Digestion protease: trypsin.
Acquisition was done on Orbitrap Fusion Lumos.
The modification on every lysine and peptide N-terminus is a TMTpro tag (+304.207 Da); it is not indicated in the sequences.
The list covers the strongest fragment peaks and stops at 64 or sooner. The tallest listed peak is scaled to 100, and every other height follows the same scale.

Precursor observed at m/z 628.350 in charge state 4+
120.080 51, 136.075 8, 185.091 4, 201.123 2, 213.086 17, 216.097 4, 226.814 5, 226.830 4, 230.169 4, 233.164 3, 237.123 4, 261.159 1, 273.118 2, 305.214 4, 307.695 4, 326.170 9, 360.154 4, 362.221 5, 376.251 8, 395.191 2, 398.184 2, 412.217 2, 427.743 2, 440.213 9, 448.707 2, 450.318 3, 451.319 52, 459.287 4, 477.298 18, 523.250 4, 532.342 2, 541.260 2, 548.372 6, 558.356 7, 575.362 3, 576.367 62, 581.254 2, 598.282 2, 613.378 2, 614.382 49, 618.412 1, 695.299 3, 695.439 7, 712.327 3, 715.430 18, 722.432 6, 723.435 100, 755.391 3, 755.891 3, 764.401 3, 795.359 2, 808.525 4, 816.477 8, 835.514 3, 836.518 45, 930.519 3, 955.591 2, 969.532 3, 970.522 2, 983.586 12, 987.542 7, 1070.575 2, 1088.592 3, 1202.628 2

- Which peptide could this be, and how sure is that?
    ATVFIFPDLNTGNTTYK: firm

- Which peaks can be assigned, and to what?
  y1	451.319
y2	614.382
y2^2	307.695
y3	715.430
y4	816.477
y5	930.519
y6	987.542
y7	1088.592
y8	1202.628
y11^2	764.401
b1	376.251
b2	477.298
b3	576.367
b4	723.435
b5	836.518
b6	983.586
y6-H2O	969.532
y6-NH3	970.522
y7-H2O	1070.575
y11-H2O^2	755.391
y11-NH3^2	755.891
b2-H2O	459.287
b3-H2O	558.356
a3	548.372
a4	695.439
a5	808.525
a6	955.591
int(PD-CO)	185.091
int(TV)	201.123
int(PD)	213.086
int(NT)	216.097
int(FI-CO)	233.164
int(FI)	261.159
int(NTG)	273.118
int(PDL)	326.170
int(FPD)	360.154
int(PDLN)	440.213
int(PDLNT)	541.260
int(PDLNTG)	598.282
F immonium	120.080
Y immonium	136.075
whole tag	305.214

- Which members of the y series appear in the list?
  y1, y2, y3, y4, y5, y6, y7, y8 and y11.

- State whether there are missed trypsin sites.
  Missed sites: 0.

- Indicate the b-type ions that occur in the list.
  b1, b2, b3, b4, b5 and b6.